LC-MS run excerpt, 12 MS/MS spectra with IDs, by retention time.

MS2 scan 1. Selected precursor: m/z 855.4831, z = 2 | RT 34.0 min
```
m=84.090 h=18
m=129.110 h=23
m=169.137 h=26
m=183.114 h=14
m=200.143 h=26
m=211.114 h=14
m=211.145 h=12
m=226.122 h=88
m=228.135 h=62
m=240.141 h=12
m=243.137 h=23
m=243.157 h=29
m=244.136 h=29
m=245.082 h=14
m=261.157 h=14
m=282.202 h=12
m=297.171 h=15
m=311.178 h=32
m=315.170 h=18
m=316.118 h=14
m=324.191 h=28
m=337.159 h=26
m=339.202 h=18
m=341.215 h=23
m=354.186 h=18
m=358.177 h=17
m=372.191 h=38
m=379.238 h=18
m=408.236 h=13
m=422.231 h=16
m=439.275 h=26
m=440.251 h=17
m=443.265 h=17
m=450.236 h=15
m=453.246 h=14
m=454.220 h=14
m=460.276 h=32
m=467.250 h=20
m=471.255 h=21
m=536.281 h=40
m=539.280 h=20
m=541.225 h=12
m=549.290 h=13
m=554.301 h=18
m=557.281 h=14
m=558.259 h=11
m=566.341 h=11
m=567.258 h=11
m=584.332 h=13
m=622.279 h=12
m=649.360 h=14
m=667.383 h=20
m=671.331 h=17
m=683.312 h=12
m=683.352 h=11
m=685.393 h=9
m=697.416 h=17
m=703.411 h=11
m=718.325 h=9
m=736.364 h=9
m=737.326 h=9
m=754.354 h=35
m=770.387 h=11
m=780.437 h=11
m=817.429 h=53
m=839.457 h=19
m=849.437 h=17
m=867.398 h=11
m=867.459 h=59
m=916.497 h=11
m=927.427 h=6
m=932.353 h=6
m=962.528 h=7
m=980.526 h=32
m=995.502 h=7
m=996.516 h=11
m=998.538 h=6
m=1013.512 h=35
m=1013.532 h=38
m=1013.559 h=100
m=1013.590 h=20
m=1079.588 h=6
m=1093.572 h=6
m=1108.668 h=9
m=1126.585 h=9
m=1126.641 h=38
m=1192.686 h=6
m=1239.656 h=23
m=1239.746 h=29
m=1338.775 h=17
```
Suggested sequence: GSVQVLLPVNKDEAIK
Estimated confidence: 0.99
Ion assignments: 226.122 b3-H2O, 244.136 b3, 315.170 internal-SVQ, 316.118 internal-DEA, 341.215 internal-QVL, 354.186 b4-H2O, 358.177 internal-NKD, 372.191 b4, 443.265 y4-NH3, 450.236 y8-NH3(2+), 453.246 b5-H2O, 454.220 b5-NH3, 460.276 y4, 471.255 b5, 557.281 y5-H2O, 558.259 y5-NH3, 566.341 b6-H2O, 584.332 b6, 685.393 y6-H2O, 697.416 b7, 703.411 y6, 817.429 y7, 916.497 y8, 996.516 y9-NH3, 1013.559 y9, 1108.668 y10-H2O, 1126.641 y10, 1239.746 y11, 1338.775 y12

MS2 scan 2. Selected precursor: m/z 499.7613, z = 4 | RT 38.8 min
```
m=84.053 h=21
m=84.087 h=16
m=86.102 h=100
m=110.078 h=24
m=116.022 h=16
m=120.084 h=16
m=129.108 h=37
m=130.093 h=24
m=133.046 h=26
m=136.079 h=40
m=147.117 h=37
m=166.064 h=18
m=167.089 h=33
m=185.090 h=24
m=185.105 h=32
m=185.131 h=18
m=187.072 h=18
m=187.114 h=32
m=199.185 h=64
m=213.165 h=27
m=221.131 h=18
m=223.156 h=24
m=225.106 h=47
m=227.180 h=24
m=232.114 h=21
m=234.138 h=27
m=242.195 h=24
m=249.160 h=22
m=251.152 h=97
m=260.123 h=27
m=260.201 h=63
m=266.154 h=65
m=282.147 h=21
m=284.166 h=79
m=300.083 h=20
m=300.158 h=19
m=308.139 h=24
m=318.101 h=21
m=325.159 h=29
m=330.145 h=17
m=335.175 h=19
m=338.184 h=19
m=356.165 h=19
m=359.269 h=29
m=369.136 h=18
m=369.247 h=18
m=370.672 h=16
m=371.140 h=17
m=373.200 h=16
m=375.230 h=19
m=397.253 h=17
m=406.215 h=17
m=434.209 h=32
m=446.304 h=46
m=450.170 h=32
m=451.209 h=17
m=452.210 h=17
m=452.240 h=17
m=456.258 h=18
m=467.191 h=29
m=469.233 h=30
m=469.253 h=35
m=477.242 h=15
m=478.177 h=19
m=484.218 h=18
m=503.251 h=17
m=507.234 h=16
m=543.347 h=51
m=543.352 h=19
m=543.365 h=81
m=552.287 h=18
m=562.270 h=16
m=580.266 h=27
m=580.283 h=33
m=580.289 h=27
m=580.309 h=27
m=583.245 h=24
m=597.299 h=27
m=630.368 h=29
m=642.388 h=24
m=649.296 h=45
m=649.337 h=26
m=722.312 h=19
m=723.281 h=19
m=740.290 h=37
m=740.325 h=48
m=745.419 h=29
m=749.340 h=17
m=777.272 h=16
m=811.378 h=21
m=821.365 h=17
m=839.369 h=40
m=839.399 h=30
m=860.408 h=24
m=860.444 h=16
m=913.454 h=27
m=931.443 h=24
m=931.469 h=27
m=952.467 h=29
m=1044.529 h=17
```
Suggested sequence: IHSNQC(cam)VLLADDSPSVLK
Estimated confidence: 0.99
Ion assignments: 133.046 immonium C(cam), 147.117 y1, 223.156 a2, 251.152 b2, 260.201 y2, 266.154 internal-PSV-H2O, 284.166 internal-PSV, 300.083 internal-DDS-H2O, 300.158 internal-LAD, 318.101 internal-DDS, 330.145 internal-SNQ, 338.184 b3, 359.269 y3, 370.672 b6(2+), 373.200 y7(2+), 397.253 internal-PSVL, 434.209 b4-H2O, 446.304 y4, 452.240 b4, 543.352 y5, 552.287 a5, 562.270 b5-H2O, 580.283 b5, 630.368 y6, 722.312 b6-H2O, 723.281 b6-NH3, 740.325 b6, 745.419 y7, 821.365 b7-H2O, 839.369 b7, 860.408 b16-NH3(2+), 860.444 y8, 913.454 y9-H2O, 931.469 y9, 952.467 b8, 1044.529 y10

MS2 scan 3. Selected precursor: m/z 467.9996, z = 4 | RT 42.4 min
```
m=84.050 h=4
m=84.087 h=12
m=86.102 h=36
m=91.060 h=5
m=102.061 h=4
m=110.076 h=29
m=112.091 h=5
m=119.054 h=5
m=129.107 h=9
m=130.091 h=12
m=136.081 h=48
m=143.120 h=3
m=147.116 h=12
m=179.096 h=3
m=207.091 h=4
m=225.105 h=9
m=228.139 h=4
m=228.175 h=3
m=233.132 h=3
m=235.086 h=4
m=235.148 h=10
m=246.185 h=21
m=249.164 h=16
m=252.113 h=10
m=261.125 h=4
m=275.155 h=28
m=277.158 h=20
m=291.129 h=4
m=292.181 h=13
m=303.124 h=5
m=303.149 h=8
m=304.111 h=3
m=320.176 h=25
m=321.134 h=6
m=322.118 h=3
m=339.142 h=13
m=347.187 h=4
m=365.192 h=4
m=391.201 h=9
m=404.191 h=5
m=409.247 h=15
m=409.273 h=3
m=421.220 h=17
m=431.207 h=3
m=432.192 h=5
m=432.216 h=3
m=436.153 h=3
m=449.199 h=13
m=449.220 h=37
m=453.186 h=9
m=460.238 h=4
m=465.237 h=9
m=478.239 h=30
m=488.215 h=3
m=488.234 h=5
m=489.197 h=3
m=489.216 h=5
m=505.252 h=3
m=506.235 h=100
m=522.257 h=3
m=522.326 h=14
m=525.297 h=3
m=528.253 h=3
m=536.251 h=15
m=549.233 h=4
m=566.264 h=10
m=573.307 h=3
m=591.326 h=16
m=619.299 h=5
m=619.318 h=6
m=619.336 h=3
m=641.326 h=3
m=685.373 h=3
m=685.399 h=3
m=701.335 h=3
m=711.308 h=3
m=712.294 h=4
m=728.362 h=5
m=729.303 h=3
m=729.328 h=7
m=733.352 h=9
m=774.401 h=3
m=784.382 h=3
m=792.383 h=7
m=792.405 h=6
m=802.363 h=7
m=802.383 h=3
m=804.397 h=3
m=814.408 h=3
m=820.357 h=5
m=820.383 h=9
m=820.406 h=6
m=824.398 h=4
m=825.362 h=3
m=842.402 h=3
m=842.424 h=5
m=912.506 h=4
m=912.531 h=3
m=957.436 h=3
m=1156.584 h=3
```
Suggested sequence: RYEGINSHNLYLYVK
Estimated confidence: 0.99
Ion assignments: 112.091 immonium R-NH3, 130.091 y1-NH3, 147.116 y1, 225.105 b3(2+), 228.175 y2-H2O, 246.185 y2, 292.181 a2, 303.149 b2-NH3, 320.176 b2, 321.134 internal-NSH-H2O, 339.142 internal-NSH, 365.192 internal-HNL, 391.201 internal-NLY, 409.247 y3, 421.220 a3, 431.207 b3-H2O, 432.192 b3-NH3, 449.220 b3, 453.186 internal-NSHN, 478.239 a4, 488.234 b4-H2O, 489.216 b4-NH3, 506.235 b4, 522.326 y4, 525.297 y8(2+), 528.253 internal-HNLY, 536.251 b9(2+), 591.326 a5, 619.318 b5, 685.399 y5, 733.352 b6, 792.405 a7, 802.383 b7-H2O, 820.406 b7, 912.531 y7, 957.436 b8

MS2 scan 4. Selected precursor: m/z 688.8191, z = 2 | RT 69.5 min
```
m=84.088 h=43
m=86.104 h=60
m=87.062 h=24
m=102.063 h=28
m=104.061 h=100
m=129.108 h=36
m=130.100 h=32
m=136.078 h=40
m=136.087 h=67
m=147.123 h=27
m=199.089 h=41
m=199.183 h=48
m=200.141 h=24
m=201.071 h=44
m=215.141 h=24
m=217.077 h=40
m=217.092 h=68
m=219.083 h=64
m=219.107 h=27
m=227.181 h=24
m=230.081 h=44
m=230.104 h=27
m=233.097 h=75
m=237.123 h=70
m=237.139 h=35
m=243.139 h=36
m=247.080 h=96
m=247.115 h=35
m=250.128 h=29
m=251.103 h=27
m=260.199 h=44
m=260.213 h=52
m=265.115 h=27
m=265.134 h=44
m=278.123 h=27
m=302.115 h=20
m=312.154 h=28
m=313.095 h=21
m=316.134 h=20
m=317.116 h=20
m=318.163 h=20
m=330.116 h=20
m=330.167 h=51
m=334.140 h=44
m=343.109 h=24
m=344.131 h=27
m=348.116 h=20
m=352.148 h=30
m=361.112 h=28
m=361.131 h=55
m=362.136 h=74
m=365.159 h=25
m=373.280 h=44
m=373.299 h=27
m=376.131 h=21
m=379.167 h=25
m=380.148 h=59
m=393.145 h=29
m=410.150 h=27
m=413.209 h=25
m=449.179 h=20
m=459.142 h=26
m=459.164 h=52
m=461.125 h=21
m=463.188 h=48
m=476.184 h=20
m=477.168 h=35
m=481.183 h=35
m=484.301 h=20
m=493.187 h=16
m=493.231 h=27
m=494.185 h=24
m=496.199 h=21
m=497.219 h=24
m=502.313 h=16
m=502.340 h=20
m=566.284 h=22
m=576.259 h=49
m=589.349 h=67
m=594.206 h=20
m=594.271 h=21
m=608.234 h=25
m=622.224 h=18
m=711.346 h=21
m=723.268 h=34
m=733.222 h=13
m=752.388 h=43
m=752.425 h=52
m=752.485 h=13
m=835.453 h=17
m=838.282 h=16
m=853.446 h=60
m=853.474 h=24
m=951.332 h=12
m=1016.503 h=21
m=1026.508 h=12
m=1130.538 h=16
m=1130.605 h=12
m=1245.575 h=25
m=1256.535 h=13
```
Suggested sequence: MDNYTYSELLK
Estimated confidence: 0.99
Ion assignments: 136.078 immonium Y, 219.083 a2, 247.080 b2, 260.199 y2, 343.109 b3-H2O, 361.112 b3, 373.280 y3, 484.301 y4-H2O, 502.313 y4, 589.349 y5, 752.425 y6, 835.453 y7-H2O, 853.474 y7, 1016.503 y8, 1130.605 y9, 1245.575 y10

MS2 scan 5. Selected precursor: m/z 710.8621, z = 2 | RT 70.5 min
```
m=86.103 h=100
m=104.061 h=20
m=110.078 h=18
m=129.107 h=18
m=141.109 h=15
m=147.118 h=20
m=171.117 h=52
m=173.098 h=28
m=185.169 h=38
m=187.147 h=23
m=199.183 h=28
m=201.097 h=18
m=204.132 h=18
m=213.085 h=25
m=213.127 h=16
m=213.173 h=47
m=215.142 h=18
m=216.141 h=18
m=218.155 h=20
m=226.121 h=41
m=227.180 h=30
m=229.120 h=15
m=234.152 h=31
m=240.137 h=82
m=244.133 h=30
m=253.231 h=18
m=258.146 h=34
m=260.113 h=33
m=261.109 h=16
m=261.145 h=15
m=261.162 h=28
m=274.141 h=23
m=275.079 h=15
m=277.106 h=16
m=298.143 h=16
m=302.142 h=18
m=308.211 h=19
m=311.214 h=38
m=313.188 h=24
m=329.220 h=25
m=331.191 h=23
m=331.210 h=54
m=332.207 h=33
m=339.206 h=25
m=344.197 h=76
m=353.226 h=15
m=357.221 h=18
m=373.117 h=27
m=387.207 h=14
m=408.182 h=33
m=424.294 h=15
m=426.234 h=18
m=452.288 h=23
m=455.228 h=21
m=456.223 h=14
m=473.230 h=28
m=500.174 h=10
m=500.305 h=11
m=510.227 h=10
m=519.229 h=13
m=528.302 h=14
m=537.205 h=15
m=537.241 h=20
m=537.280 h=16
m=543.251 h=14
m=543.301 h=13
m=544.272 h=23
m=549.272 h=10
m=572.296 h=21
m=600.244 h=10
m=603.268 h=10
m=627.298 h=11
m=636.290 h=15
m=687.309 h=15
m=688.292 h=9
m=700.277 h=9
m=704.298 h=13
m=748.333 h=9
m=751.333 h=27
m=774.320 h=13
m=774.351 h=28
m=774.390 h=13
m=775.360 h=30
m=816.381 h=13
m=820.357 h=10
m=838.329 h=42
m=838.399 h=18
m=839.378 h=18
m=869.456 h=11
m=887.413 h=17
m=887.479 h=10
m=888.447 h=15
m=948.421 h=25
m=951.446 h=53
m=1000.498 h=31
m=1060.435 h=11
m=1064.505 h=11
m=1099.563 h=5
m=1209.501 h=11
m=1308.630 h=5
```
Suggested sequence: LGSVLLSDVEM(ox)GGK
Estimated confidence: 0.99
Ion assignments: 147.118 y1, 171.117 b2, 204.132 y2, 240.137 b3-H2O, 244.133 y3-NH3, 258.146 b3, 261.162 y3, 329.220 a4, 339.206 b4-H2O, 344.197 y4-CH4SO, 357.221 b4, 408.182 y4, 452.288 b5-H2O, 473.230 y5-CH4SO, 519.229 y5-H2O, 537.241 y5, 636.290 y6, 751.333 y7, 820.357 y8-H2O, 838.329 y8, 951.446 y9, 1064.505 y10

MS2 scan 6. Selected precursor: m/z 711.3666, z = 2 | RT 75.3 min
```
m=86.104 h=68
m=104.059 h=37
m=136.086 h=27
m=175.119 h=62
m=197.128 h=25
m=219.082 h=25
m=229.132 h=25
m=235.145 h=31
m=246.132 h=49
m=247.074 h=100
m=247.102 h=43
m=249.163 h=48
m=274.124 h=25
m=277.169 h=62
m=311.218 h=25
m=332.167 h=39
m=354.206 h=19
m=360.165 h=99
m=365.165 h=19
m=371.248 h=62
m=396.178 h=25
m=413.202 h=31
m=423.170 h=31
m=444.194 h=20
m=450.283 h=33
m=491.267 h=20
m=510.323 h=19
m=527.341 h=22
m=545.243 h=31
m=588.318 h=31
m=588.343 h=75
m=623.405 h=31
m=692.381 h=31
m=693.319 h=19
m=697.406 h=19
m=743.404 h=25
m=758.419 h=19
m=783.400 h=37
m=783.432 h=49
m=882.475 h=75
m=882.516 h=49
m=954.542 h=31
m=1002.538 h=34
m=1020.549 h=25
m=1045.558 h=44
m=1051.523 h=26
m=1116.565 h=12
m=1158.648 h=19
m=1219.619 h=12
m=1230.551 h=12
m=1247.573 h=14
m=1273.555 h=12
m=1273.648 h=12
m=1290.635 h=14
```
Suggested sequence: MDLYVC(cam)LRPVR
Estimated confidence: 0.99
Ion assignments: 175.119 y1, 197.128 internal-PV, 219.082 a2, 246.132 internal-C(cam)L-CO, 247.074 b2, 274.124 internal-C(cam)L, 332.167 a3, 354.206 y3-NH3, 360.165 b3, 371.248 y3, 423.170 internal-YVC(cam), 450.283 y7(2+), 510.323 y4-NH3, 527.341 y4, 588.343 y9(2+), 623.405 y5-NH3, 783.432 y6-NH3, 882.516 y7-NH3, 1045.558 y8-NH3, 1051.523 b8, 1158.648 y9-NH3, 1273.648 y10-NH3

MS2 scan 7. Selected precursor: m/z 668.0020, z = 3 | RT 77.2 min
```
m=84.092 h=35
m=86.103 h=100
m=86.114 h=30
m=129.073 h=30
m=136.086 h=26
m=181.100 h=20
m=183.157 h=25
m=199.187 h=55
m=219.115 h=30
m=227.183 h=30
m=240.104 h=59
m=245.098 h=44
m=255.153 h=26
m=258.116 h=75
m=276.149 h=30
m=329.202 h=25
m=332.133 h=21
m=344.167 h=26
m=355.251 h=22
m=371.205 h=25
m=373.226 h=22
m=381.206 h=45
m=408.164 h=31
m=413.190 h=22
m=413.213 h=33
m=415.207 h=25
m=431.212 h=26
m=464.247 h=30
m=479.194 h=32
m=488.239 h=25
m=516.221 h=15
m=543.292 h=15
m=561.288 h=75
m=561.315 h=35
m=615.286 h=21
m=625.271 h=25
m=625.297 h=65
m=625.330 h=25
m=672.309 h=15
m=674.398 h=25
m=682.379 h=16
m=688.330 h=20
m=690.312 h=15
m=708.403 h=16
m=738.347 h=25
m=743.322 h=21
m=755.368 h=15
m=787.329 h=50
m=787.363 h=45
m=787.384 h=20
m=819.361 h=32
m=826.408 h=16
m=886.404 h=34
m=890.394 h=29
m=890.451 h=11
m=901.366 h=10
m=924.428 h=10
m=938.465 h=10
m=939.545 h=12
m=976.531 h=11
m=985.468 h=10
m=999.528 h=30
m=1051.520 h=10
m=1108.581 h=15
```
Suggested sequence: M(ox)KPLSDMALIVPSDDTPR
Estimated confidence: 0.85
Competing matches: MKPLSDM(ox)ALIVPSDDTPR [0.15]
Ion assignments, assuming the first: 255.153 y2-NH3, 373.226 y3, 488.239 y4, 672.309 y6-H2O, 688.330 b6, 690.312 y6, 755.368 b7-CH4SO, 787.363 y7, 819.361 b7, 826.408 b8-CH4SO, 886.404 y8, 890.394 b8, 985.468 b9-H2O, 999.528 y9

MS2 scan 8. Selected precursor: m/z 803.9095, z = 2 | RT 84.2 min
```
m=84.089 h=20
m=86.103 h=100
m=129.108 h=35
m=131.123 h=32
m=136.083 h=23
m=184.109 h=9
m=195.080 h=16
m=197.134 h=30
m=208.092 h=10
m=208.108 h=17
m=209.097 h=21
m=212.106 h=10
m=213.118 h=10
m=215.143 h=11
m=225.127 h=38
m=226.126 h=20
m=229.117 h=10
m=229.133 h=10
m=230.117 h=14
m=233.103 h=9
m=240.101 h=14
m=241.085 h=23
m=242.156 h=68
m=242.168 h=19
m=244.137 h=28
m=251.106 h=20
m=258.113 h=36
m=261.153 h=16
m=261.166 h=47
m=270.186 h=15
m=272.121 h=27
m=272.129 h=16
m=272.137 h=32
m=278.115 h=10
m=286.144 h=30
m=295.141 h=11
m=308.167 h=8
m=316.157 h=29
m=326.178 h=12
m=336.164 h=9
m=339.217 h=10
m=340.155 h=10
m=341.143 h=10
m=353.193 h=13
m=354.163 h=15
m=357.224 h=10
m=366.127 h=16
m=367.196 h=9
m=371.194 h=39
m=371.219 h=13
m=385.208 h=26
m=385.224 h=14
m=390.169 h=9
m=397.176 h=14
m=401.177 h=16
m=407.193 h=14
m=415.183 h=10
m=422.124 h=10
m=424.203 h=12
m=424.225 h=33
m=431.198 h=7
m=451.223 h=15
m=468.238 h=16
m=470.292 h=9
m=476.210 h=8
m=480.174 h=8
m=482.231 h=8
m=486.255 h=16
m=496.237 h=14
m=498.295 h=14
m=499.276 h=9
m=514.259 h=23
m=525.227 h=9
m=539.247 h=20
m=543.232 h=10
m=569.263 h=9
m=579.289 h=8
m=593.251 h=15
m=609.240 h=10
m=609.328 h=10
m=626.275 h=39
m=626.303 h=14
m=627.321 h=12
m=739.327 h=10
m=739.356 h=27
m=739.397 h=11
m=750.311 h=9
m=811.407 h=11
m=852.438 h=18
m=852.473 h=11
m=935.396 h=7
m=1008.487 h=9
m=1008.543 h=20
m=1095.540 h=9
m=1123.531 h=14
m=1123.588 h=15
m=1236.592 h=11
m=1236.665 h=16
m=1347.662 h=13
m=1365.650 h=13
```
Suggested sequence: IQEIDGVILSDYNK
Estimated confidence: 0.99
Ion assignments: 225.127 b2-NH3, 242.156 b2, 244.137 y2-NH3, 261.153 y2, 270.186 internal-GVI, 272.129 internal-DGV, 286.144 internal-IDG, 353.193 b3-H2O, 354.163 b3-NH3, 366.127 internal-SDY, 371.194 b3, 385.208 internal-IDGV, 407.193 y3-NH3, 415.183 internal-EIDG, 424.225 y3, 480.174 internal-SDYN, 539.247 y4, 609.240 y5-NH3, 626.275 y5, 739.356 y6, 852.438 y7, 1008.543 y9, 1123.588 y10, 1236.665 y11, 1347.662 y12-H2O, 1365.650 y12

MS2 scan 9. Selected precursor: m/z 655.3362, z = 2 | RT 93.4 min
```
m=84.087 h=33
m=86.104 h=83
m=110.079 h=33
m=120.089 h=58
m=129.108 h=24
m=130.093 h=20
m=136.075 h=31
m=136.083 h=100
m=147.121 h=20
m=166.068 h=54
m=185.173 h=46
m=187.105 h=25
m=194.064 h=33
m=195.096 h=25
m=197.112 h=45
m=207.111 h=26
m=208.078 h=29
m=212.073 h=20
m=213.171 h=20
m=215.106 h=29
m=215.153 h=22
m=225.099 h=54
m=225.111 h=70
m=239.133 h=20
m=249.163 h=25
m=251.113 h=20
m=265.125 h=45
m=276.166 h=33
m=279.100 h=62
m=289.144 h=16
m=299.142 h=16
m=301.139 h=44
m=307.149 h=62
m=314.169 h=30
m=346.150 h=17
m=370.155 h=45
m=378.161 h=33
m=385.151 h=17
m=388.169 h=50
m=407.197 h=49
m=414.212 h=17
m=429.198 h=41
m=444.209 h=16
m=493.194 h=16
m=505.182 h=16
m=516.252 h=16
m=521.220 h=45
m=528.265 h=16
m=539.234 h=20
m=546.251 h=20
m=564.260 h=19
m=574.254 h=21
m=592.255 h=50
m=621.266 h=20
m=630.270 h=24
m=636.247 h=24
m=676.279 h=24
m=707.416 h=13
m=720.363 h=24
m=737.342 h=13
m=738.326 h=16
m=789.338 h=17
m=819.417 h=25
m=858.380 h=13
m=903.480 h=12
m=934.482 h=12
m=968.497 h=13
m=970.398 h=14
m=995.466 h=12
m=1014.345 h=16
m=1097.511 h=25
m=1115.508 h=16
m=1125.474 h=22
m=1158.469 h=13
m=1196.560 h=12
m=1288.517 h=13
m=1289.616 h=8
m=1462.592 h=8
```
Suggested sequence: IVYDVVDVMEK
Estimated confidence: 0.90
Ion assignments: 136.075 immonium Y, 276.166 y2, 407.197 y3, 621.266 y5, 720.363 y6, 819.417 y7, 903.480 b8, 934.482 y8, 1097.511 y9, 1196.560 y10

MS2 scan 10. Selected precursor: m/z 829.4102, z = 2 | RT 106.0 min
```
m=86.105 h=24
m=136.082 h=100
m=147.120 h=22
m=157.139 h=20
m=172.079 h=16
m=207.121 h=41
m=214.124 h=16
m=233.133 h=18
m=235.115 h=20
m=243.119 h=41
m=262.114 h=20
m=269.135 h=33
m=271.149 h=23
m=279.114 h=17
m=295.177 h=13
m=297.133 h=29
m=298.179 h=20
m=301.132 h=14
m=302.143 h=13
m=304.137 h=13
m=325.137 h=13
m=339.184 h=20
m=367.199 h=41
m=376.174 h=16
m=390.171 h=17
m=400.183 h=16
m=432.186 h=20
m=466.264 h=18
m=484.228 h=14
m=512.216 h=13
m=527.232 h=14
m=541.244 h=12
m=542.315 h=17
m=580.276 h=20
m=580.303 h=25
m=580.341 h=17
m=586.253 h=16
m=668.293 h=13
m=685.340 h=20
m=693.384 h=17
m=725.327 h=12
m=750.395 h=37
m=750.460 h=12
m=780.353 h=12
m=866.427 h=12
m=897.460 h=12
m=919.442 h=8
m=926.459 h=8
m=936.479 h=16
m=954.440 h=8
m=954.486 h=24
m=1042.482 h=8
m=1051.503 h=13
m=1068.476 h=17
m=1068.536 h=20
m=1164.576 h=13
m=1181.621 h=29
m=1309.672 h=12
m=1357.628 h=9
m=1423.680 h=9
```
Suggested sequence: YANGALNGFGLNVGYK
Estimated confidence: 0.99
Ion assignments: 235.115 b2, 262.114 internal-GFG, 367.199 y3, 466.264 y4, 580.303 y5, 693.384 y6, 750.395 y7, 897.460 y8, 954.486 y9, 1051.503 y10-NH3, 1068.536 y10, 1164.576 y11-NH3, 1181.621 y11, 1309.672 y13, 1423.680 y14

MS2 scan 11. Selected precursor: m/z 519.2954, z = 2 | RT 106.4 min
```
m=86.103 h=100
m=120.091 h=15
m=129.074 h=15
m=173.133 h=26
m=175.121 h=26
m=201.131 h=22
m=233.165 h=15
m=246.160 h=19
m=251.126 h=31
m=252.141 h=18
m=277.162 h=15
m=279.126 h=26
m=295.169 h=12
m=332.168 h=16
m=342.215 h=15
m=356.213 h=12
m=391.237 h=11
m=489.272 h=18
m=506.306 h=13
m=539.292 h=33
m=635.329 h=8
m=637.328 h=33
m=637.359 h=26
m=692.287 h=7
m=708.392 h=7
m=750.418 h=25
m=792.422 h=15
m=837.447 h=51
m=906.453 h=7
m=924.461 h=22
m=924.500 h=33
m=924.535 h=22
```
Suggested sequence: ISSLMFLAR
Estimated confidence: 0.99
Ion assignments: 173.133 a2, 175.121 y1, 201.131 b2, 246.160 y2, 332.168 internal-SLM, 342.215 y3-NH3, 489.272 y4-NH3, 506.306 y4, 637.359 y5, 750.418 y6, 792.422 b7, 837.447 y7, 906.453 y8-H2O, 924.500 y8

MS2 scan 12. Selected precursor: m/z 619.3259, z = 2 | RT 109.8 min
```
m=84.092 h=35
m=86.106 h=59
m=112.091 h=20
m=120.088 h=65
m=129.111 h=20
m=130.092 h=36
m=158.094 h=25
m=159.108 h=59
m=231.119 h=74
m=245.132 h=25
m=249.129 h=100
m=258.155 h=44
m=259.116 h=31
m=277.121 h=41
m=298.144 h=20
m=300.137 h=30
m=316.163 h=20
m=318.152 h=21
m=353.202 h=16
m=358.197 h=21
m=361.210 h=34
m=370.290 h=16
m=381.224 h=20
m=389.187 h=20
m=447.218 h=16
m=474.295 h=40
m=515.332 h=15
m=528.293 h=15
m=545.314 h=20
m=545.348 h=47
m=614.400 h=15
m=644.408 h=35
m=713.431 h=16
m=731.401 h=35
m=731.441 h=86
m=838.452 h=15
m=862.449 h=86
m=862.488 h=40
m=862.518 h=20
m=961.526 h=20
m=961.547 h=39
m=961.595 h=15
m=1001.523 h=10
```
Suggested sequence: EFVMSVALVSR
Estimated confidence: 0.99
Ion assignments: 129.111 immonium R, 158.094 y1-NH3, 245.132 y2-NH3, 249.129 a2, 259.116 b2-H2O, 277.121 b2, 300.137 internal-VMS-H2O, 318.152 internal-VMS, 361.210 y3, 389.187 internal-MSVA, 474.295 y4, 545.348 y5, 644.408 y6, 713.431 y7-H2O, 731.441 y7, 862.488 y8, 961.547 y9

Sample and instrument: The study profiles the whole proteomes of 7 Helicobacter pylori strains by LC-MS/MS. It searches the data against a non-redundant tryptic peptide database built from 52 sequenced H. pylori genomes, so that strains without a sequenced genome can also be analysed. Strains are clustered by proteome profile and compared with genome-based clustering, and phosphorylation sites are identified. Recorded for this sample: organism: Helicobacter pylori. Peptides were generated by digestion with trypsin.